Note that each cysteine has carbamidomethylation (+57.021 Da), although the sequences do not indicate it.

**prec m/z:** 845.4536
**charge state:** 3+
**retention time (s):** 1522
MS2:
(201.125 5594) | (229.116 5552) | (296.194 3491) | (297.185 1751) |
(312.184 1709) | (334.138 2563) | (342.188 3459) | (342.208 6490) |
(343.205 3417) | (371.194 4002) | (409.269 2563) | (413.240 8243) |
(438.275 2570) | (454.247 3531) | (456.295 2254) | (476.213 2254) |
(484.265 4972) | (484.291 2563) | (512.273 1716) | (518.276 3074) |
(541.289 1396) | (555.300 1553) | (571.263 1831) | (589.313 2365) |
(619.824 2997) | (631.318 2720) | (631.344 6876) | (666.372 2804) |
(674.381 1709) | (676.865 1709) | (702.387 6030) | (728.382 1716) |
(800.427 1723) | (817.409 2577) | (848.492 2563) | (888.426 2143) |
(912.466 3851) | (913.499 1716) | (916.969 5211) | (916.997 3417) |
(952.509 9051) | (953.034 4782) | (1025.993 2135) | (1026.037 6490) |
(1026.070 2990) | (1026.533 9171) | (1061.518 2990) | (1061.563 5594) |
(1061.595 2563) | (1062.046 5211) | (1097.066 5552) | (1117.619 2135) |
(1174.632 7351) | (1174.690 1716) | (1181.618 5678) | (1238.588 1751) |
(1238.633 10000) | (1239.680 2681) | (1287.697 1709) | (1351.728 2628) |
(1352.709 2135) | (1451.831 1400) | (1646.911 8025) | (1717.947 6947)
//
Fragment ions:
  312.184 y_2 +HR
  454.247 y_4 +AA
  555.300 y_5 +T
  912.466 y_8 +PM(+15.99)L
  1181.618 y_11 +PTA
  1238.633 y_12 +G
  619.824 y_12++
  1351.728 y_13 +I
  1646.911 y_16 +PVV
  1717.947 y_17 +A
  916.997 y_18++ +D
  952.509 y_19++ +A
  1026.037 y_20++ +F
  1061.563 y_21++ +A
  1097.066 y_22++ +A
  229.116 b_2 +DL
  342.208 b_3 +L
  413.240 b_4 +A
  631.344 b_6 +AF
  702.387 b_7 +A
  817.409 b_8 +D
  1117.619 y_11-CH4SO
  1174.632 y_12-CH4SO
  201.125 a_2
  334.138 FAD internal
  1026.533 y_20++ isotope
Best hit: DLLAAFADAPVVIGPTAPM(+15.99)LTAAHR (99%)
Calculated monoisotopic mass: 2533.3363 Da | Mass error: +1.1 ppm | Explained intensity: 58% | Backbone bonds with an ion: 15 of 24 | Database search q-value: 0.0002 | Measured neutral mass: 2533.339 Da | Residues whose order the peaks leave open: D1-L2, P10-V12, P15-A17, P18-L20, H24-R25

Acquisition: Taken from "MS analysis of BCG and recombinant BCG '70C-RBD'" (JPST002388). Proteolytic enzyme: trypsin. Acquisition instrument: TripleTOF 5600.